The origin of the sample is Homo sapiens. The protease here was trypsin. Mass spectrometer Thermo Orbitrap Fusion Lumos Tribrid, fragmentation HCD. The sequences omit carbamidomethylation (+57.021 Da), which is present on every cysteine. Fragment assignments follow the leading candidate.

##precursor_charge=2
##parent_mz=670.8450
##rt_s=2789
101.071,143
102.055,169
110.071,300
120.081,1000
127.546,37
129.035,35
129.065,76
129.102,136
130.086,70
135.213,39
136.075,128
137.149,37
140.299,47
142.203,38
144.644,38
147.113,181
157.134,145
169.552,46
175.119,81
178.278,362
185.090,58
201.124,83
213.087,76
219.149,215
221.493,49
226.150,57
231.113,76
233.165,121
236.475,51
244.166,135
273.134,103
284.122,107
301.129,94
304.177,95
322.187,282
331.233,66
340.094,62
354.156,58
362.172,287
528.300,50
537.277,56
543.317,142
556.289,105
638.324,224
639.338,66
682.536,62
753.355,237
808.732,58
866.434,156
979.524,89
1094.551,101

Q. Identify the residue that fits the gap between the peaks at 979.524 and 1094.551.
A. They sit 115.027 apart, and that matches aspartate (D) (residue mass 115.027).

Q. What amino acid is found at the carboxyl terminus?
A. R = arginine.

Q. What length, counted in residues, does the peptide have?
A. Length: 11 residues.

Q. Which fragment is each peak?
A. 101.071 is immonium Q | 120.081 is immonium F | 175.119 is y1 | 219.149 is a2 | 362.172 is b3 | 537.277 is y4 | 638.324 is y5 | 753.355 is y6 | 866.434 is y7 | 979.524 is y8 | 1094.551 is y9

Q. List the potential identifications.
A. VFDLIDTFQSR
Confidence: 0.99

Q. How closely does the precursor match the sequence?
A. Theory gives m/z 670.8459; the error is then -1.3 ppm.

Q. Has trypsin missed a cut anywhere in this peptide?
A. There are none.

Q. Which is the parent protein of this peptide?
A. Coiled-coil domain-containing protein 80 (CCDC80, Q76M96), residues 736 to 746.

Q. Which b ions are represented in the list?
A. b3.